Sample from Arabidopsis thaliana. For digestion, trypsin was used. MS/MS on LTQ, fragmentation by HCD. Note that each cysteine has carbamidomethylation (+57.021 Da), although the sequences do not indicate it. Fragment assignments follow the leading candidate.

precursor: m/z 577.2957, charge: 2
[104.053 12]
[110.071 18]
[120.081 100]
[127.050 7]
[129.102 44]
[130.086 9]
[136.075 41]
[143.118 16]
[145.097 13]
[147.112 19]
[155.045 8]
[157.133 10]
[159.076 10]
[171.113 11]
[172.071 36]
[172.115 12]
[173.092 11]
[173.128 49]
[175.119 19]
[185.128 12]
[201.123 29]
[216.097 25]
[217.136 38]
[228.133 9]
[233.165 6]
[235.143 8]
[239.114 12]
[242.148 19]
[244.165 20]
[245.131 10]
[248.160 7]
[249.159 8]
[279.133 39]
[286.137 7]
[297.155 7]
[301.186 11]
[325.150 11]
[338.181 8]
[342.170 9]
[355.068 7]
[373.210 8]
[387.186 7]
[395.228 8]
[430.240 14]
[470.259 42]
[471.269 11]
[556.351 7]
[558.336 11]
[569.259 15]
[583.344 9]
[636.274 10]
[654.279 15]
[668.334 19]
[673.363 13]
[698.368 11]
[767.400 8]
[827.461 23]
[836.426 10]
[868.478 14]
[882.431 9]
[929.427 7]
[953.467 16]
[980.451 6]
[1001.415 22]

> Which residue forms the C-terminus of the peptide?
R, that is, arginine.

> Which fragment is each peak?
y(1) 175.12; y(6) 668.33; y(7) 767.40; y(8) 882.43; y(9) 953.47; b(2) 201.12; b(4) 387.19; a(2) 173.13; a(3) 244.17; int ADV 286.14; imm Y 136.08

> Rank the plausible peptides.
SLADVVGSYSR, probability 0.99